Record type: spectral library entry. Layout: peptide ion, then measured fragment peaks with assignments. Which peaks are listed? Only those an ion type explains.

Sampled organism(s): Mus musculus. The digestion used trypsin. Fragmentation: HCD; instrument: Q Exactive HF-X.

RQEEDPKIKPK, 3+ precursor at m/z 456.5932
	129.102=100 = y1-H2O
	130.086=12 = y1-NH3
	147.113=18 = y1
	226.156=7 = y2-H2O
	244.167=11 = y2
	355.750=25 = y6++
	485.346=10 = y4
	613.443=4 = y5
	658.281=43 = b5
Probability correct: 99%

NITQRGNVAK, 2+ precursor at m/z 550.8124
	84.081=24 = imm K-NH3
	86.097=19 = imm L/I
	129.102=50 = y1-H2O
	130.087=23 = y1-NH3
	147.113=45 = y1
	200.139=100 = a2
	218.150=33 = y2
	228.135=24 = b2
	317.217=6 = y3
	329.184=5 = b3
	392.707=10 = b7++
	428.243=8 = y8-H2O++
	437.248=14 = y8++
	442.241=11 = b8++
	493.793=6 = y9++
	541.804=5 = precursor-H2O++
	542.299=15 = precursor-NH3++
	772.440=6 = y7
	784.403=15 = b7
	855.480=15 = y8-H2O
	873.489=34 = y8
	883.474=13 = b8
	926.521=5 = a9
	954.514=16 = b9
Probability correct: 99%

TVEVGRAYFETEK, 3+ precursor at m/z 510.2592
	120.081=11 = imm F
	129.102=57 = y1-H2O
	130.086=21 = y1-NH3
	136.076=37 = imm Y
	147.113=29 = y1
	173.129=100 = a2
	201.124=25 = b2
	207.113=13 = int AY-CO
	235.107=6 = int AY
	258.144=10 = y2-H2O
	276.154=4 = y2
	377.205=11 = y3
	550.771=6 = y9++
	591.791=9 = y10-NH3++
	600.307=21 = y10++
	655.820=14 = y11-H2O++
	664.828=64 = y11++
	714.366=9 = y12++
Probability correct: 99%

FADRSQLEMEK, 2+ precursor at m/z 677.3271
	102.055=16 = imm E
	104.053=16 = imm M
	120.081=27 = imm F
	129.102=100 = y1-H2O
	130.087=34 = y1-NH3
	147.113=60 = y1
	191.117=7 = a2
	258.145=31 = y2-H2O
	261.090=8 = int EM
	276.155=31 = y2
	407.196=33 = y3
	474.231=12 = b8++
	510.755=11 = y8++
	536.233=10 = y4
	668.317=11 = precursor-H2O++
	668.821=19 = precursor-NH3++
	705.318=15 = b6
	790.414=9 = a7
	818.406=21 = b7
	947.460=70 = b8
	1078.496=27 = b9
	1207.543=29 = b10
Probability correct: 99%